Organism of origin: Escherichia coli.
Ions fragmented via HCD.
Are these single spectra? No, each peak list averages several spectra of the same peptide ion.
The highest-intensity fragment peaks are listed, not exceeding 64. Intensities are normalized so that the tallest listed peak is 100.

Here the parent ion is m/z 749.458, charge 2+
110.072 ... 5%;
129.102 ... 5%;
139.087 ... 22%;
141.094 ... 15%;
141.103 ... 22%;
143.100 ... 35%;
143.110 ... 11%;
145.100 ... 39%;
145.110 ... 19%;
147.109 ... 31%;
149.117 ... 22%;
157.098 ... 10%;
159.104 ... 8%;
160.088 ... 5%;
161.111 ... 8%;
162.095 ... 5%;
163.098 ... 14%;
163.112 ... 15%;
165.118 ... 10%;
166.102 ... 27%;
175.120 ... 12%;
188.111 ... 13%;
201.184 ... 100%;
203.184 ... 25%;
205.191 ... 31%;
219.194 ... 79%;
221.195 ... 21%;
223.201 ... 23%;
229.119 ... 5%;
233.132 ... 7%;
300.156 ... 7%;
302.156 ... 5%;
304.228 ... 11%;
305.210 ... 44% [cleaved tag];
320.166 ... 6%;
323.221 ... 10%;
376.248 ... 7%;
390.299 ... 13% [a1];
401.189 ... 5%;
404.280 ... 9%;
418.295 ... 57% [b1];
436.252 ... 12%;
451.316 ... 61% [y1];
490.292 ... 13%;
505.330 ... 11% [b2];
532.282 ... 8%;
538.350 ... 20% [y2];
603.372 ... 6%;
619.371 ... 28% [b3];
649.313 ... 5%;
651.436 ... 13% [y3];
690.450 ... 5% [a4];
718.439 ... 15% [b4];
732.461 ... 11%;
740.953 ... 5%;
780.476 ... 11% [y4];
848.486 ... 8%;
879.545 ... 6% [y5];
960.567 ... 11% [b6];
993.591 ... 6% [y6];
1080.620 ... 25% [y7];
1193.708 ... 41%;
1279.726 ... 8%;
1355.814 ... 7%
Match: [iTRAQ8plex]-ISNVELSK[iTRAQ8plex]
Est. probability: 99%
Lower-ranked matches: -
Modified residues: an iTRAQ 8-plex tag on the N-terminus and an iTRAQ 8-plex tag on K8; Formula: C52[13C]14H116N16[15N]2O20; Calculated monoisotopic mass: 1496.9024 Da; Bond coverage: 7 of 7; Protein's organism: Escherichia coli; Order not shown by the fragments: none